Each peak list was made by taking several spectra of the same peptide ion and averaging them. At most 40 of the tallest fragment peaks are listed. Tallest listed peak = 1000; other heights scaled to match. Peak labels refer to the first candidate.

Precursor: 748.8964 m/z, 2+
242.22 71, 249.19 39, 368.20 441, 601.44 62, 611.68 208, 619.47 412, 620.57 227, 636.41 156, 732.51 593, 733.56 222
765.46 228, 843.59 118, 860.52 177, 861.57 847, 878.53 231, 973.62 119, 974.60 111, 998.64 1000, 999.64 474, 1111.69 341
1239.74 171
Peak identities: y8 998.64, y7 861.57, y6 732.51, y8 13C 999.64, b3-H2O 368.20, y5 619.47, y9 1111.69, b7 878.53, b6 765.46, y6 13C 733.56, y10-H2O++ 611.68, b7-H2O 860.52, y10 1239.74, b5 636.41, b8-H2O 973.62, y7-H2O 843.59, y5-H2O 601.44
Possible sequences:
1) EQQLHELIPFSR 99%
Mods: none | Intensity explained: 93% | Residues whose order the peaks leave open: E1-Q2, I8-R12

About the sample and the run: Organism: Zea mays. Acquired with HCD fragmentation. Low-resolution MS/MS; allow 0.5 m/z on fragment masses.